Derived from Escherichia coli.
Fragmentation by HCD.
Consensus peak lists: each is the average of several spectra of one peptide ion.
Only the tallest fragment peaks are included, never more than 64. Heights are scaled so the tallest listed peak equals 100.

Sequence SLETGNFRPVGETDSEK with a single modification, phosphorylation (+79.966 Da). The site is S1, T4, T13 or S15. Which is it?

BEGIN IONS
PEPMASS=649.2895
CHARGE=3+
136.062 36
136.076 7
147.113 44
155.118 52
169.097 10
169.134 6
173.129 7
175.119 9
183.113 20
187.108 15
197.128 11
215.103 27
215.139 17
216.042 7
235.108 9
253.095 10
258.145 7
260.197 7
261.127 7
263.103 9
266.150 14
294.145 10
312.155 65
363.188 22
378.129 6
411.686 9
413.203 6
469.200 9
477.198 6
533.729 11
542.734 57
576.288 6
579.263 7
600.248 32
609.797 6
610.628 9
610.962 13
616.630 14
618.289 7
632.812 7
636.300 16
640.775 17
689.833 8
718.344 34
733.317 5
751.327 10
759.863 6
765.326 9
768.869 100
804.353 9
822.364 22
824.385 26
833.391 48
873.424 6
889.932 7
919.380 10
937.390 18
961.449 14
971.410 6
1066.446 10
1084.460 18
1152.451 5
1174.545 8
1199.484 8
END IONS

Take y14^2 at 768.869, y15^2 at 833.391 and y16^2 at 889.932: this evidence fits S1 and not T4. The ions y13^2 at 718.344, y14^2 at 768.869 and y15^2 at 833.391 fit S1 and not T13. The modification must be on S1, not on S15, to fit y13^2 at 718.344, y14^2 at 768.869 and y15^2 at 833.391. The residue carrying it is S1: S(+79.97)LETGNFRPVGETDSEK.

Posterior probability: 99%
Matched peaks: 768.869 is y14^2; 312.155 is b3-98; 833.391 is y15^2; 147.113 is y1; 718.344 is y13^2; 824.385 is y15-18^2; 363.188 is y3; 183.113 is b2-98; 616.630 is precursor-98^3; 961.449 is y9; 197.128 is internal PV; 253.095 is a2; 765.326 is y7; 689.833 is y12^2; 258.145 is y2-18; 889.932 is y16^2; 579.263 is y5; 632.812 is y11^2; 759.863 is y14-18^2; 169.134 is internal PV-28; 413.203 is b4-98